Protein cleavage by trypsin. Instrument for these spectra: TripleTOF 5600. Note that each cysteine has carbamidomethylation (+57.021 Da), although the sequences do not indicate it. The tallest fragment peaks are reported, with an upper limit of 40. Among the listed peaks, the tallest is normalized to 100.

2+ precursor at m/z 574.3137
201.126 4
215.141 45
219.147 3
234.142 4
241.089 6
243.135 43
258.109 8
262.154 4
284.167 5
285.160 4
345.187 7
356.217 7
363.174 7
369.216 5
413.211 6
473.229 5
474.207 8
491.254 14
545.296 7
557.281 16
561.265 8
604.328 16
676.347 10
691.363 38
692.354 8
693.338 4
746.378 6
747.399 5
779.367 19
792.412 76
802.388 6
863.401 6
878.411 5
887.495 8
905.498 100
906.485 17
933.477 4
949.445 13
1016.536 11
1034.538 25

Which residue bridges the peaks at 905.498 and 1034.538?
Difference 129.040, in line with glutamate (E) (residue mass 129.043).

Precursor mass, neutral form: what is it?
In daltons, 1146.613, from (m/z − 1.00728) × 2.

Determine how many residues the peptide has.
Its length is 10 residues.

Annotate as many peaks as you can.
234.142 [y2]; 491.254 [y4]; 604.328 [y5]; 691.363 [y6]; 792.412 [y7]; 905.498 [y8]; 1034.538 [y9]; 243.135 [b2]; 356.217 [b3]; 473.229 [y4-18]; 887.495 [y8-18]; 1016.536 [y9-18]; 215.141 [a2]; 201.126 [int. SL]; 258.109 [int. QE]

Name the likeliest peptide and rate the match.
LELTSLQESK (confidence 0.99)

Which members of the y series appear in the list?
y2, y4, y5, y6, y7, y8 and y9.

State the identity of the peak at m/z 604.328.
The identity of the m/z 604.328 peak is y5: the last 5 residues (LQESK), charge 1+.

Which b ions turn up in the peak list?
b2 and b3.

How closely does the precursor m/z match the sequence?
Theoretical m/z 574.3139; mass error -0.3 ppm.